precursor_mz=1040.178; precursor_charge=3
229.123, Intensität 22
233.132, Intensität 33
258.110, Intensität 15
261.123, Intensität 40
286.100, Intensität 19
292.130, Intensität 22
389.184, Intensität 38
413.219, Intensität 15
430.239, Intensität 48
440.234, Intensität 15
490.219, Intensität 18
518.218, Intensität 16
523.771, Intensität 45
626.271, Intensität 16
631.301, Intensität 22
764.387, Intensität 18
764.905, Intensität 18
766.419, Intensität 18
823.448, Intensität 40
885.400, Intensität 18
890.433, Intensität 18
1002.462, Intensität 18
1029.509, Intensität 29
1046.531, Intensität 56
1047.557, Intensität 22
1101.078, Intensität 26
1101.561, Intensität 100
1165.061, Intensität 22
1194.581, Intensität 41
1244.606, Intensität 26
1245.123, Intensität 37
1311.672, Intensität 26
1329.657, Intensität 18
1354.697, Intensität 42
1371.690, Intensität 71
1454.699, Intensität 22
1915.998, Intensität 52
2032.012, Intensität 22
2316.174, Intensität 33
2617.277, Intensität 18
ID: LPYQETADGLDAAFVGVPIDTGTSNRPGTR
Estimated confidence: probable
Also possible: none found
PTMs: none
Bonds covered: 10 of 29
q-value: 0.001
Precursor neutral mass: 3117.512 Da
Residues whose order the peaks leave open: L1-P2, Y3-Q4, T6-A7, G9-D11, A12-V15, G16-V17, P18-D20, T21-R26, P27-R30
Interpreted peaks: 261.12 [internal PY], 292.13 [internal YQ], 413.22 [y4-NH3], 430.24 [y4], 523.77 [y10^2+], 631.30 [b5], 764.39 [y15^2+], 1029.51 [y10-NH3], 1046.53 [y10], 1101.08 [y22^2+], 1244.61 [y25^2+], 1354.70 [y13-NH3], 1371.69 [y13], 1454.70 [y28^2+], 1916.00 [y19], 2316.17 [y23], 2617.28 [y26]

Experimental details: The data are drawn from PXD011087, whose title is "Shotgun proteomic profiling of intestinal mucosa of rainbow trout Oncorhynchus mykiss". Sample organism: Oncorhynchus mykiss. Experimental condition: material: posterior intestinal mucosa; treatment: Yersinia ruckeri biotype 2 (A7959-11) bath exposure; time: 3 days post exposure; extract: FASP tryptic digest. Enzyme used for proteolysis: trypsin. Instrument: TripleTOF 5600.